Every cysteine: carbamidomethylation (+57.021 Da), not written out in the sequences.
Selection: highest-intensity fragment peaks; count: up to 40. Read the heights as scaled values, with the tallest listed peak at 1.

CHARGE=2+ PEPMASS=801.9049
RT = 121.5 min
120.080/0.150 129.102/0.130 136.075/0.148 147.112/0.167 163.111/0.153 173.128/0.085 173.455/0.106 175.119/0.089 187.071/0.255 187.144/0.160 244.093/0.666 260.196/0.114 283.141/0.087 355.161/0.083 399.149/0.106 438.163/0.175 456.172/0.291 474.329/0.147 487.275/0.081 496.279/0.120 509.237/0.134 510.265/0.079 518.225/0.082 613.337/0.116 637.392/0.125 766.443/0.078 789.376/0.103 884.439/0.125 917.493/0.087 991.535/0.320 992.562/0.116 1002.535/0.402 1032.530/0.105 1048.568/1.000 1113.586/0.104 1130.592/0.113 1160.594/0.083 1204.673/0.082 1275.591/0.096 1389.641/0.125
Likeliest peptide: (pyro)-QTGEGVGPQEYTLLK (prob. 0.99)
PTMs: cyclisation to pyroglutamate on the N-terminus
Monoisotopic mass: 1601.7937 Da
Error: +1.0 ppm
Intensity explained: 64%
Bonds covered: 9 of 14
Species: Homo sapiens
Order not shown by the fragments: Q1-E4, P8-Q9, T12-L13
Peaks accounted for:
  129.102 y1-H2O+
  136.075 imm. Y
  147.112 y1+
  187.071 GE internal
  244.093 GEG internal
  260.196 y2+
  283.141 GPQ internal
  355.161 PQE internal
  399.149 b4+
  438.163 b5-H2O+
  456.172 b5+
  474.329 y4+
  487.275 y8-H2O++
  496.279 y8++
  518.225 PQEY internal
  637.392 y5+
  766.443 y6+
  991.535 y8+
  1048.568 y9+
  1130.592 y10-NH3+
  1204.673 y11+

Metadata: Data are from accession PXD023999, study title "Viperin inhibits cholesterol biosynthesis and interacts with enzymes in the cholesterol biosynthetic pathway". Sample species: Homo sapiens. Sample conditions: strain: HEK293T; material: cells; genotype: 3x-FLAG empty vector; treatment: anti-FLAG pull-down; extract: anti-FLAG immunoprecipitation. The digestion used trypsin. Precursors were fragmented using HCD; instrument: Orbitrap Fusion.